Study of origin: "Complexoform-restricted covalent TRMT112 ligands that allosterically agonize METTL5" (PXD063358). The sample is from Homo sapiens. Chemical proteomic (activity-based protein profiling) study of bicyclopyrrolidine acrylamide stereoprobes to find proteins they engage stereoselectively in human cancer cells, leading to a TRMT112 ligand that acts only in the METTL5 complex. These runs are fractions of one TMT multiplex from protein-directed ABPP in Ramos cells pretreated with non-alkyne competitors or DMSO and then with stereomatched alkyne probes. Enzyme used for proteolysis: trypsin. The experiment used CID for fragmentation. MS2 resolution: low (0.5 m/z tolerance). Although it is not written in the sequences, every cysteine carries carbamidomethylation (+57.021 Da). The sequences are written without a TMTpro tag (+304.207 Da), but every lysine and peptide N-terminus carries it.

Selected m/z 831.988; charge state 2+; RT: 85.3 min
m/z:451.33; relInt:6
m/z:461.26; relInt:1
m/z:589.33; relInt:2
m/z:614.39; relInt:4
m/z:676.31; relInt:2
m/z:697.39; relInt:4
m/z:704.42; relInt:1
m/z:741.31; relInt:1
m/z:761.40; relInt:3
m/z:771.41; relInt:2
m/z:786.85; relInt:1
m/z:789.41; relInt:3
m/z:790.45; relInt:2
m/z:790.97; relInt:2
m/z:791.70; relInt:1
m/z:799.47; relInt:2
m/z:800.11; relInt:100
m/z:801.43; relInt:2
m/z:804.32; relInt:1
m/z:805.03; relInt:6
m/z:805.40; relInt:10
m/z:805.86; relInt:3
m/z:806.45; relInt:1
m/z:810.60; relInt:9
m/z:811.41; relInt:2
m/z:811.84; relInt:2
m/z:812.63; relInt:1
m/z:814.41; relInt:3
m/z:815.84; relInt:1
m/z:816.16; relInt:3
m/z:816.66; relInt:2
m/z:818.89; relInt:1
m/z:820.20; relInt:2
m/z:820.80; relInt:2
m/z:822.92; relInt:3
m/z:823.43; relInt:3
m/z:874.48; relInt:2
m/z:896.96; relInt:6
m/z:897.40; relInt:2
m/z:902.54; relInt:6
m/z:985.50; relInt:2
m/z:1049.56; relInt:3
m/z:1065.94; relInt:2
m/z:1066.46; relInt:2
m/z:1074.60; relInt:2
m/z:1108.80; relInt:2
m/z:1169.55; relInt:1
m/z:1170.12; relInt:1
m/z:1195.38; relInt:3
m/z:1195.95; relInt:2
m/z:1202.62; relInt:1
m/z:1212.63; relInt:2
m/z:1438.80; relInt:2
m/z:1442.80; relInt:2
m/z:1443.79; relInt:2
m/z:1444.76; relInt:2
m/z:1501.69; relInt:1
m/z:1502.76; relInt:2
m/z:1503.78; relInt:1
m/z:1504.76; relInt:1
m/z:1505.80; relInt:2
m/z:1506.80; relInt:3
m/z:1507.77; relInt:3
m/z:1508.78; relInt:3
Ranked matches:
* GVQSLLM[+15.9949]YK (prob. 0.90)
Mods: oxidation on M7
Calculated mass: 1661.9672 Da
Explained intensity: 14%
Bond coverage: 5 of 8
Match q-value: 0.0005
From protein: DENN domain-containing protein 1C (DENND1C, Q8IV53)
Residues: 461-469
Taxon: Homo sapiens
Measured neutral mass: 1661.961 Da
Peaks accounted for:
m/z:451.33; relInt:6; ion:y1
m/z:461.26; relInt:1; ion:unassigned
m/z:589.33; relInt:2; ion:b3
m/z:614.39; relInt:4; ion:y2
m/z:676.31; relInt:2; ion:unassigned
m/z:697.39; relInt:4; ion:unassigned
m/z:704.42; relInt:1; ion:unassigned
m/z:741.31; relInt:1; ion:unassigned
m/z:761.40; relInt:3; ion:y3
m/z:771.41; relInt:2; ion:unassigned
m/z:786.85; relInt:1; ion:unassigned
m/z:789.41; relInt:3; ion:b5
m/z:790.45; relInt:2; ion:b5 M+1
m/z:790.97; relInt:2; ion:unassigned
m/z:791.70; relInt:1; ion:unassigned
m/z:799.47; relInt:2; ion:unassigned
m/z:800.11; relInt:100; ion:unassigned
m/z:801.43; relInt:2; ion:unassigned
m/z:804.32; relInt:1; ion:unassigned
m/z:805.03; relInt:6; ion:unassigned
m/z:805.40; relInt:10; ion:unassigned
m/z:805.86; relInt:3; ion:unassigned
m/z:806.45; relInt:1; ion:unassigned
m/z:810.60; relInt:9; ion:unassigned
m/z:811.41; relInt:2; ion:unassigned
m/z:811.84; relInt:2; ion:unassigned
m/z:812.63; relInt:1; ion:unassigned
m/z:814.41; relInt:3; ion:unassigned
m/z:815.84; relInt:1; ion:unassigned
m/z:816.16; relInt:3; ion:unassigned
m/z:816.66; relInt:2; ion:unassigned
m/z:818.89; relInt:1; ion:unassigned
m/z:820.20; relInt:2; ion:unassigned
m/z:820.80; relInt:2; ion:unassigned
m/z:822.92; relInt:3; ion:p-H2O++
m/z:823.43; relInt:3; ion:unassigned
m/z:874.48; relInt:2; ion:unassigned
m/z:896.96; relInt:6; ion:unassigned
m/z:897.40; relInt:2; ion:unassigned
m/z:902.54; relInt:6; ion:b6
m/z:985.50; relInt:2; ion:unassigned
m/z:1049.56; relInt:3; ion:b7
m/z:1065.94; relInt:2; ion:unassigned
m/z:1066.46; relInt:2; ion:unassigned
m/z:1074.60; relInt:2; ion:y6
m/z:1108.80; relInt:2; ion:unassigned
m/z:1169.55; relInt:1; ion:unassigned
m/z:1170.12; relInt:1; ion:unassigned
m/z:1195.38; relInt:3; ion:unassigned
m/z:1195.95; relInt:2; ion:unassigned
m/z:1202.62; relInt:1; ion:unassigned
m/z:1212.63; relInt:2; ion:unassigned
m/z:1438.80; relInt:2; ion:unassigned
m/z:1442.80; relInt:2; ion:unassigned
m/z:1443.79; relInt:2; ion:unassigned
m/z:1444.76; relInt:2; ion:unassigned
m/z:1501.69; relInt:1; ion:unassigned
m/z:1502.76; relInt:2; ion:unassigned
m/z:1503.78; relInt:1; ion:unassigned
m/z:1504.76; relInt:1; ion:unassigned
m/z:1505.80; relInt:2; ion:unassigned
m/z:1506.80; relInt:3; ion:unassigned
m/z:1507.77; relInt:3; ion:unassigned
m/z:1508.78; relInt:3; ion:unassigned